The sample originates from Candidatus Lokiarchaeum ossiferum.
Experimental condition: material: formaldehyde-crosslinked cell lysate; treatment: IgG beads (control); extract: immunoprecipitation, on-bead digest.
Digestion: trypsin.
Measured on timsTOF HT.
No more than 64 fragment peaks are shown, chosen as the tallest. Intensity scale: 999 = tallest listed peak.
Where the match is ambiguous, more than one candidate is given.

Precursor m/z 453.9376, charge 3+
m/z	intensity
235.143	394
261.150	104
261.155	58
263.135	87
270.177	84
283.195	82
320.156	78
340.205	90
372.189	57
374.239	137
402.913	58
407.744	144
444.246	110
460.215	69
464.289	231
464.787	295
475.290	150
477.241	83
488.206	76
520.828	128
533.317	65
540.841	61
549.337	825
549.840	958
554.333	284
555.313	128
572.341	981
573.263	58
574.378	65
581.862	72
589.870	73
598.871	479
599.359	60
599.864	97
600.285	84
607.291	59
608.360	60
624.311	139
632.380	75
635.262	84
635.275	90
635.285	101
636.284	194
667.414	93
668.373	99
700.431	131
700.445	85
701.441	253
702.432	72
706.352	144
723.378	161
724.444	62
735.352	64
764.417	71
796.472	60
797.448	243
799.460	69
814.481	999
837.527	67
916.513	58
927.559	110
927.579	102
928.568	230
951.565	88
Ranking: {"YVGLINKPTLNK": "almost certain"}
Modifications: none
Calculated monoisotopic mass: 1358.7922 Da
Precursor mass error: -0.9 ppm
Explained intensity: 61%
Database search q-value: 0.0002
Taxon: Candidatus Lokiarchaeum
Peak identities:
235.143	394	a2
261.150	104	unknown
261.155	58	y2
263.135	87	b2
270.177	84	unknown
283.195	82	unknown
320.156	78	b3
340.205	90	unknown
372.189	57	unknown
374.239	137	y3
402.913	58	unknown
407.744	144	y7²⁺
444.246	110	unknown
460.215	69	unknown
464.289	231	y8²⁺
464.787	295	unknown
475.290	150	y4
477.241	83	unknown
488.206	76	unknown
520.828	128	y9²⁺
533.317	65	unknown
540.841	61	unknown
549.337	825	y10²⁺
549.840	958	y10²⁺+i
554.333	284	y5-H2O
555.313	128	y5-NH3
572.341	981	y5
573.263	58	unknown
574.378	65	unknown
581.862	72	unknown
589.870	73	y11-H2O²⁺
598.871	479	y11²⁺
599.359	60	unknown
599.864	97	unknown
600.285	84	unknown
607.291	59	unknown
608.360	60	unknown
624.311	139	unknown
632.380	75	unknown
635.262	84	unknown
635.275	90	unknown
635.285	101	unknown
636.284	194	unknown
667.414	93	unknown
668.373	99	unknown
700.431	131	y6
700.445	85	unknown
701.441	253	unknown
702.432	72	unknown
706.352	144	unknown
723.378	161	unknown
724.444	62	unknown
735.352	64	unknown
764.417	71	unknown
796.472	60	y7-H2O
797.448	243	y7-NH3
799.460	69	unknown
814.481	999	y7
837.527	67	unknown
916.513	58	unknown
927.559	110	y8
927.579	102	unknown
928.568	230	unknown
951.565	88	unknown